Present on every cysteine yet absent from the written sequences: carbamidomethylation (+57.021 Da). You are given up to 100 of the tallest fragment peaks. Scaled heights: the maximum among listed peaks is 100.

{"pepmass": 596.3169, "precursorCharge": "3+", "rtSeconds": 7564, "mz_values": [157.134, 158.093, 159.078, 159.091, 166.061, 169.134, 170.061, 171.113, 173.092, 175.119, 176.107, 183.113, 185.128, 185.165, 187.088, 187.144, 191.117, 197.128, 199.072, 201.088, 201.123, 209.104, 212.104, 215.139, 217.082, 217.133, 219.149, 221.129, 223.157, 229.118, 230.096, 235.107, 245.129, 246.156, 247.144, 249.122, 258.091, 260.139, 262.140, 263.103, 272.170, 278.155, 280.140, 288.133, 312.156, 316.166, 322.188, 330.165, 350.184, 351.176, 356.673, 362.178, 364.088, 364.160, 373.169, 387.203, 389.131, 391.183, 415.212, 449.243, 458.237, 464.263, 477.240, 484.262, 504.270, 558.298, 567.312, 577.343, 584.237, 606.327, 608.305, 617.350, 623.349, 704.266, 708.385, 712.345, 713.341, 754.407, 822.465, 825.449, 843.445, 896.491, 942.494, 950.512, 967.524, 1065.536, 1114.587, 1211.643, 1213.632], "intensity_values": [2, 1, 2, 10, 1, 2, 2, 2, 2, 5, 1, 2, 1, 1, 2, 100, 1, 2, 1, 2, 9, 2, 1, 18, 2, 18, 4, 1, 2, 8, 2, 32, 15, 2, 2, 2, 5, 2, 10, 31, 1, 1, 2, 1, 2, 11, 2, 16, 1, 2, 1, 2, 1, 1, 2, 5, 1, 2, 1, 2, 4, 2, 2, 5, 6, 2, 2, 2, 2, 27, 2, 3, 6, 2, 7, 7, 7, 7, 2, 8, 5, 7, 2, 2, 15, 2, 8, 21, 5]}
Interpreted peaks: 262.140 y2+ +DK | 391.183 y3+ +E | 504.270 y4+ +L | 617.350 y5+ +I | 754.407 y6+ +H | 825.449 y7+ +A | 896.491 y8+ +A | 967.524 y9+ +A | 484.262 y9++ | 1114.587 y10+ +F | 1211.643 y11+ +P | 606.327 y11++ | 843.445 y15++ | 215.139 b2+ +TL | 330.165 b3+ +D | 477.240 b4+ +F | 373.169 y3-H2O+ | 187.088 y3-H2O++ | 197.128 b2-H2O+ | 312.156 b3-H2O+ | 558.298 b5-H2O+ | 187.144 a2+ | 449.243 a4+ | 201.123 int LD-CO | 209.104 int AH | 217.133 int PF-CO | 219.149 int FV-CO | 229.118 int LD | 235.107 int DF-CO | 245.129 int PF | 247.144 int FV | 263.103 int DF | 280.140 int AAH | 316.166 int PFA | 322.188 int AHI | 351.176 int AAAH | 387.203 int PFAA | 458.237 int PFAAA
What it could be: {"TLDFVPFAAAHILEDK": "99%"}
Elemental formula: C84H127N19O24
Precursor error: -0.7 ppm
Backbone bonds with an ion: 14 of 15
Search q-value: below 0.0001
Protein's organism: Ruegeria pomeroyi
Neutral mass: 1785.929 Da
Residues the ladder does not order: D15-K16

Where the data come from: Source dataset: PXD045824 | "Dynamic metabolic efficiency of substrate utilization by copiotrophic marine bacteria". Species in the dataset: Alteromonas macleodii and Ruegeria pomeroyi DSS-3. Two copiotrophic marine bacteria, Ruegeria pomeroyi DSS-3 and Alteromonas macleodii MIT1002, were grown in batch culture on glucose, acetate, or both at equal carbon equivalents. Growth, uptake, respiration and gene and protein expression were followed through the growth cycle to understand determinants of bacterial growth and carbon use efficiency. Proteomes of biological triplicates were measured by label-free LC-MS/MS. Conditions of this sample: strain: DSS-3; material: cells; medium: acetate. Digestion was done with trypsin. Instrument = Orbitrap Fusion.